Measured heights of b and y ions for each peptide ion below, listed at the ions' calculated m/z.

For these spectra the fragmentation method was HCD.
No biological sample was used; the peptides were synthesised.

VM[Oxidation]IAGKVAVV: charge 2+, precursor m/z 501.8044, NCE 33
247.111 [10000] [b2] 643.414 [3215] [y7]
118.086 [3096] [y1] 756.498 [2817] [y8]
786.454 [2739] [b8] 360.195 [2217] [b3]
217.155 [1697] [y2] 572.377 [1638] [y6]
616.349 [1365] [b6] 393.731 [1049] [b8^2]
431.232 [1042] [b4] 715.417 [842] [b7]
885.523 [463] [b9] 358.212 [447] [b7^2]
288.192 [417] [y3] 903.533 [411] [y9]
488.254 [348] [b5] 515.355 [347] [y5]
308.678 [125] [b6^2] 387.260 [110] [y4]
443.265 [99] [b9^2]

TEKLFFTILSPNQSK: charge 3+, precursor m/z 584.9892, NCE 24
660.331 [10000] [y6] 573.299 [7471] [y5]
773.415 [7163] [y7] 980.545 [3779] [b8]
867.461 [3755] [b7] 287.153 [1624] [y5^2]
490.776 [1578] [b8^2] 330.669 [1536] [y6^2]
387.211 [1230] [y7^2] 434.234 [1207] [b7^2]
547.318 [958] [b9^2] 886.499 [869] [y8]
590.834 [857] [b10^2] 766.413 [789] [b6]
619.345 [540] [b5] 231.098 [414] [b2]
476.246 [357] [y4] 443.753 [341] [y8^2]
1093.629 [321] [b9] 761.935 [297] [y13^2]
359.193 [226] [b3] 234.145 [219] [y2]
987.547 [210] [y9] 362.203 [176] [y3]
472.277 [162] [b4] 696.382 [161] [b12^2]
383.710 [137] [b6^2] 147.113 [128] [y1]
567.811 [98] [y10^2] 1180.661 [97] [b10]
494.277 [82] [y9^2] 826.456 [59] [y14^2]

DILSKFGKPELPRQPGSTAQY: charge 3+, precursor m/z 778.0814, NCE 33
229.118 [10000] [b2] 182.081 [8833] [y1]
342.202 [3728] [b3] 1012.052 [3521] [b19^2]
310.140 [2935] [y2] 429.234 [2681] [b4]
976.534 [2311] [b18^2] 889.514 [2175] [b8]
704.398 [2134] [b6] 926.010 [1304] [b17^2]
1076.081 [1237] [b20^2] 1104.543 [1179] [y10]
761.419 [942] [b7] 805.457 [916] [b14^2]
557.329 [888] [b5] 996.021 [640] [y18^2]
882.494 [600] [b16^2] 741.427 [598] [b13^2]
723.331 [564] [y7] 1052.563 [526] [y19^2]
1228.694 [502] [b11] 853.983 [490] [b15^2]
1443.723 [442] [y13] 952.505 [316] [y17^2]
381.177 [229] [y3] 614.850 [213] [b11^2]
663.377 [196] [b12^2]

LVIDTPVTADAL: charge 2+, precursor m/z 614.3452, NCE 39
132.102 [10000] [y1] 213.160 [9858] [b2]
203.139 [4824] [y2] 542.318 [3721] [b5]
441.271 [1445] [b4] 639.371 [1121] [b6]
326.244 [952] [b3] 738.440 [787] [b7]

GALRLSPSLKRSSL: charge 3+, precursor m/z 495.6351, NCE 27
590.362 [10000] [y5] 590.370 [10000] [b11^2]
598.367 [9106] [b6] 444.269 [8350] [y8^2]
782.452 [4622] [b8] 703.446 [4495] [y6]
790.478 [3826] [y7] 462.267 [3191] [y4]
678.920 [2786] [y12^2] 352.227 [2737] [y6^2]
887.531 [2345] [y8] 348.214 [2268] [b7^2]
299.687 [2251] [b6^2] 677.402 [2023] [b13^2]
895.536 [1941] [b9] 295.685 [1630] [y5^2]
132.102 [1393] [y1] 487.785 [1373] [y9^2]
391.730 [1354] [b8^2] 544.327 [1088] [y10^2]
511.335 [1082] [b5] 129.066 [1049] [b2]
398.251 [988] [b4] 448.272 [688] [b9^2]
622.378 [565] [y11^2] 633.886 [439] [b12^2]
242.150 [403] [b3] 219.134 [369] [y2]

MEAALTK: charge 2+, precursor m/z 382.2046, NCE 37
248.160 [10000] [y2] 147.113 [6055] [y1]
361.245 [2908] [y3] 503.319 [2673] [y5]
432.282 [1843] [y4] 261.090 [1737] [b2]
632.361 [1555] [y6] 332.127 [331] [b3]

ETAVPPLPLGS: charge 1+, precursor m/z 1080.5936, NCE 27
680.398 [10000] [y7] 708.393 [919] [b7]
373.208 [581] [y4] 779.466 [225] [y8]
302.135 [173] [b3] 583.345 [123] [y6]
401.203 [104] [b4] 498.256 [89] [b5]
975.551 [68] [b10] 918.529 [62] [b9]
486.292 [61] [y5] 805.445 [32] [b8]
595.309 [27] [b6] 850.503 [16] [y9]
276.155 [11] [y3] 231.098 [9] [b2]